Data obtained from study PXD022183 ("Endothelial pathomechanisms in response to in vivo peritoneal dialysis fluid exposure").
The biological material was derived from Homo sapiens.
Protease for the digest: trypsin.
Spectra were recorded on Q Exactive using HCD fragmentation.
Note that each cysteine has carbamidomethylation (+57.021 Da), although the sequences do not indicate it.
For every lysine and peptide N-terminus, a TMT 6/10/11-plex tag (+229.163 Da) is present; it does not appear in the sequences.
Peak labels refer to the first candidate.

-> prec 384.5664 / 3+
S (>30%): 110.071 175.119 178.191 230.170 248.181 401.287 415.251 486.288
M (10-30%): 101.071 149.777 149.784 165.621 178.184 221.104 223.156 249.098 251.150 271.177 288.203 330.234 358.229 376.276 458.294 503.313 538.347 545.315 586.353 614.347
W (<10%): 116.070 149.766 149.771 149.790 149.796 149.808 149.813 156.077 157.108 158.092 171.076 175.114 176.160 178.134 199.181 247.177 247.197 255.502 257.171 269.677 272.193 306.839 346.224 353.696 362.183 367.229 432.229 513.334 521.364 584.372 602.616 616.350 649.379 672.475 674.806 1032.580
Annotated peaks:
y1: 175.119
y2: 288.203
y3: 401.287
y4: 538.347
y4^2: 269.677
b1: 358.229
b2: 415.251
b3: 486.288
b4: 614.347
y1-H2O: 157.108
y1-NH3: 158.092
y2-NH3: 271.177
y5-NH3: 649.379
a1: 330.234
a3: 458.294
a4: 586.353
internal-HL-CO: 223.156
internal-HL: 251.150
Q immonium: 101.071
H immonium: 110.071
tag ion: 230.170
Possible peptides:
1. QGAQHLLR (prob. 99%)
Modified residues: only the fixed ones
Molecular formula: C47[13C]4H87N16[15N]O13
Mass error: -0.0 ppm
Intensity explained: 61%
Cleavages seen: 7 of 7
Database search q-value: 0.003
Taxon: Homo sapiens
Measured neutral mass: 1150.677 Da
Order taken from the database: none